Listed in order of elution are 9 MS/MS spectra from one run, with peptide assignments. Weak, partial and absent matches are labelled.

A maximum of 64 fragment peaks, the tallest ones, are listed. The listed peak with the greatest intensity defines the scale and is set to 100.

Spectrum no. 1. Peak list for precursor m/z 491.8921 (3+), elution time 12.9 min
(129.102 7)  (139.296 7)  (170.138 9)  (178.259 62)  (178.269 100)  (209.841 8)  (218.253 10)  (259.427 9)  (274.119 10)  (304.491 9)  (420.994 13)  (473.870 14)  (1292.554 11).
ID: unidentified

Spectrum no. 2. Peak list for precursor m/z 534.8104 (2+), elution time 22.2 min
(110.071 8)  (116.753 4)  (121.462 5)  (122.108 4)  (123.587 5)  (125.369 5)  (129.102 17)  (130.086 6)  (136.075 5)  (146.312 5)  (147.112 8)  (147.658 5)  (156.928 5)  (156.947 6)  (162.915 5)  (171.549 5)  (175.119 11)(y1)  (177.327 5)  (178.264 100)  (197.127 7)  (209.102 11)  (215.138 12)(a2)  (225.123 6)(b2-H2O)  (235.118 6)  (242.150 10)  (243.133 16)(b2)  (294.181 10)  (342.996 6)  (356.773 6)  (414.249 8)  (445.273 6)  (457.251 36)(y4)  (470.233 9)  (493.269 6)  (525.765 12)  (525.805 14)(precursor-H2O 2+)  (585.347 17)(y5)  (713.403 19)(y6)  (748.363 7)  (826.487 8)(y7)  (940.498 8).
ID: ELLQKPNAR
Estimated probability: 0.95
PTMs: none

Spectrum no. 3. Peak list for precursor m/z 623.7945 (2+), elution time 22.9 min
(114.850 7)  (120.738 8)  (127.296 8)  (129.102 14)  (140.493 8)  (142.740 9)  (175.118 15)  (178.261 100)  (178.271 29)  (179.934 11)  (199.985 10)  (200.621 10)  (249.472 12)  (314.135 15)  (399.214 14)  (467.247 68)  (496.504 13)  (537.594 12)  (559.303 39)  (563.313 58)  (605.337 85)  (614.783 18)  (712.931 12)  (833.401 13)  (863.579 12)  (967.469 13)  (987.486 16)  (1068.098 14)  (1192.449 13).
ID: unknown

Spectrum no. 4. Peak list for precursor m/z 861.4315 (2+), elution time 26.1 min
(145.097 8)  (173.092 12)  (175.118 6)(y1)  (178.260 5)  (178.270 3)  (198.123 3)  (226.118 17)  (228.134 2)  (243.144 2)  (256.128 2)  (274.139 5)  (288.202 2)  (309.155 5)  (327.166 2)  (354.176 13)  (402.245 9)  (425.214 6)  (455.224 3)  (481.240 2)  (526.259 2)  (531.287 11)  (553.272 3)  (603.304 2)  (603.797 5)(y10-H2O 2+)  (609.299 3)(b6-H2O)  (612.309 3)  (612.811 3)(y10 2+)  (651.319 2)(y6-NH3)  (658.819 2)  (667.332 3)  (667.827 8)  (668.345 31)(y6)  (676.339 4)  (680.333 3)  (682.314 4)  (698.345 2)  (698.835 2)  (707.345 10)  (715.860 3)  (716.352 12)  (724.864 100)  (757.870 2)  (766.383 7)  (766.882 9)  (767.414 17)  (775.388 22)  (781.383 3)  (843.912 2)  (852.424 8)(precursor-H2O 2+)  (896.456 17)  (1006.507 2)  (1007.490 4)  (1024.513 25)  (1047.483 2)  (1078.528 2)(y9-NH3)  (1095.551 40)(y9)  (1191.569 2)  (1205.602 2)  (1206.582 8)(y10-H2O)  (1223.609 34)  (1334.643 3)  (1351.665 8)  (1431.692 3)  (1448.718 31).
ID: VTAPEELQWELGGHR
Estimated probability: 0.30

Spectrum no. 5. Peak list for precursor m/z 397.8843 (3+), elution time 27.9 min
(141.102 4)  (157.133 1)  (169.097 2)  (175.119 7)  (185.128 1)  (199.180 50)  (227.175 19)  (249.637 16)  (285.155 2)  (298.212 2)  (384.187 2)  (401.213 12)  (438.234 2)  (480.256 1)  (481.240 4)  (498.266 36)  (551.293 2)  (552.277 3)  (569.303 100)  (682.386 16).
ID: not identified
Several fragments fit a peptide of similar m/z: IIAPPER (2+), giving 175.119 [y1]; 227.175 [b2]; 298.212 [b3]; 401.213 [y3]; 498.266 [y4]; 569.303 [y5]; 682.386 [y6]

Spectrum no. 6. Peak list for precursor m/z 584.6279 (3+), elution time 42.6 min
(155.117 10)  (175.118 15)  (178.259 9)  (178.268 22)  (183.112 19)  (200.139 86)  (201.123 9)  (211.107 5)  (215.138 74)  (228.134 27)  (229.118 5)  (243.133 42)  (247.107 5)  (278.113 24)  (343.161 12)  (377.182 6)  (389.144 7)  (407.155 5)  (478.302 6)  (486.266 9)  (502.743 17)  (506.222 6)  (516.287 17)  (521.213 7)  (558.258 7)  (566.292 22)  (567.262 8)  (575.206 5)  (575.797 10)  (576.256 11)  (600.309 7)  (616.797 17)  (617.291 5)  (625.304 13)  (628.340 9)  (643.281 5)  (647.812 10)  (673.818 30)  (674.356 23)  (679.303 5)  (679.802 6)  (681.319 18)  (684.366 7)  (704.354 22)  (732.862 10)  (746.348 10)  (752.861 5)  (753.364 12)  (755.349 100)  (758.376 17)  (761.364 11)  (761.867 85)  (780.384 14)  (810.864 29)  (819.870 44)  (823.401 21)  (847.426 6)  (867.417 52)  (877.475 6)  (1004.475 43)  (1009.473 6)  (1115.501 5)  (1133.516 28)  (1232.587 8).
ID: no reliable match
Several fragments fit a peptide of similar m/z: IEYNVEHSVDYVER (3+), giving 175.118 [y1]; 243.133 [b2]; 566.292 [y4]; 681.319 [y5]; 780.384 [y6]; 867.417 [y7]; 1004.475 [y8]; 1133.516 [y9]; 1232.587 [y10]

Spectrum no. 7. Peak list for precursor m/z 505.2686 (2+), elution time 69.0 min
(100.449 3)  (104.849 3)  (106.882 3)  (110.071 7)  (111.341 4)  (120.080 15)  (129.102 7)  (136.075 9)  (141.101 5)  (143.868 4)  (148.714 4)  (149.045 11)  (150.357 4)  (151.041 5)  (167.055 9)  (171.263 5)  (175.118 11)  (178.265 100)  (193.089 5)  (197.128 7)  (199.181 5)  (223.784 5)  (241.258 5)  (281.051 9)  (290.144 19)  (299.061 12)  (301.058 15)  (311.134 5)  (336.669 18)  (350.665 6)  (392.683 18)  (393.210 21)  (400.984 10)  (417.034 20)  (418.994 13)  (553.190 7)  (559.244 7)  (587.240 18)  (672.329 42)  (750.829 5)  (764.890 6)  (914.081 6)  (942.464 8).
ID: unknown

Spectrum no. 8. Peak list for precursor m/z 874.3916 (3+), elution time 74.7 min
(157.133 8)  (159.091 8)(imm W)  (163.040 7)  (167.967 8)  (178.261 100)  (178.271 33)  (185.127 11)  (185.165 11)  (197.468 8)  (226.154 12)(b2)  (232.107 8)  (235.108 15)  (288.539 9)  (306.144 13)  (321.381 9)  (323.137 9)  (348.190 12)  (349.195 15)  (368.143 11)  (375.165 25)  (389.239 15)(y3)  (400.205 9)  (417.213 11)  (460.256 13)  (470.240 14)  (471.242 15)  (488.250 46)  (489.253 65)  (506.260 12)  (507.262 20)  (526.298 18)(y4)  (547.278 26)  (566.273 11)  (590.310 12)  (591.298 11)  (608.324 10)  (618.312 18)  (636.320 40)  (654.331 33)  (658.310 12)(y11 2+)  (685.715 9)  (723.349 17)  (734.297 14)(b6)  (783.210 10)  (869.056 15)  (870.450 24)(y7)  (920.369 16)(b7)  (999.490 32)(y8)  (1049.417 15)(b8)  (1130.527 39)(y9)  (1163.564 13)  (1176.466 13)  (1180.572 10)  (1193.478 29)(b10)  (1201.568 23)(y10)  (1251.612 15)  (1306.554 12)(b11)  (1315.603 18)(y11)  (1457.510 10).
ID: KPDYDDWESGLNAMEC[Carbamidomethyl]ALHLEK
Estimated probability: 0.99
PTMs: carbamidomethylation on C16

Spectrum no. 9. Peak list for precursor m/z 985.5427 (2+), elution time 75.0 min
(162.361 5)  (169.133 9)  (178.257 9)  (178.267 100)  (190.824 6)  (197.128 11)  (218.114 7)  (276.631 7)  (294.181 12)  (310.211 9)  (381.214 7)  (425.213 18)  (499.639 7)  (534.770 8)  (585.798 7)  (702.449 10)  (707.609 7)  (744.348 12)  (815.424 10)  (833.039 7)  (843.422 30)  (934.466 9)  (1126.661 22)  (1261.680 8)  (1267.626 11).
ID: unassigned

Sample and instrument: Recorded for this sample: organism: Papio (baboon). The peptides result from digestion with trypsin. How were the spectra acquired? On Orbitrap Fusion Lumos, using HCD.